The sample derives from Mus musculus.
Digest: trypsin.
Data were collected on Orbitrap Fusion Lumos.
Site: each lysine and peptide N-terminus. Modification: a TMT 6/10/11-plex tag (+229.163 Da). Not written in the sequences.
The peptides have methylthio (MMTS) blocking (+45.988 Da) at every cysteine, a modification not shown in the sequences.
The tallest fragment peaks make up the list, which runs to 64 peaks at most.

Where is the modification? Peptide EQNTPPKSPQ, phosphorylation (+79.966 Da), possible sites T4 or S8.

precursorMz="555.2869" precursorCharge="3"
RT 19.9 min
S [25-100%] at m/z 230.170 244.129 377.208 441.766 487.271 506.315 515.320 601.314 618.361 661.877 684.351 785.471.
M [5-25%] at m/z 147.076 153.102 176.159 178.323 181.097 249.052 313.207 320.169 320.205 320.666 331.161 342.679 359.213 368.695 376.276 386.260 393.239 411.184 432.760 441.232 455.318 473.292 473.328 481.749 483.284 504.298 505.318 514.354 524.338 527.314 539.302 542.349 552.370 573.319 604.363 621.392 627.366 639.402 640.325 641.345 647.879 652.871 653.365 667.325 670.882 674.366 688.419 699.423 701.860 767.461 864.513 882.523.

The location is T4: EQNT(ph)PPKSPQ. Take y6++ at 441.766, y5 at 785.471 and y6 at 882.523: this evidence fits T4 and not S8.

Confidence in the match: very strong
Labelled peaks:
m/z 147.076: y1
m/z 230.170: intact tag
m/z 244.129: y2
m/z 331.161: y3
m/z 359.213: b1
m/z 393.239: y5++
m/z 432.760: y6-H2O++
m/z 441.766: y6++
m/z 455.318: int. PK
m/z 483.284: y7-H3PO4++
m/z 487.271: b2
m/z 524.338: int. PKS-H2O
m/z 542.349: int. PKS
m/z 552.370: int. PPK
m/z 573.319: a3
m/z 601.314: b3
m/z 618.361: b7-H3PO4++
m/z 639.402: int. PPKS
m/z 661.877: b8-H3PO4++
m/z 684.351: b4-H3PO4
m/z 688.419: y4
m/z 701.860: b8-H2O++
m/z 767.461: y5-H2O
m/z 785.471: y5
m/z 864.513: y6-H2O
m/z 882.523: y6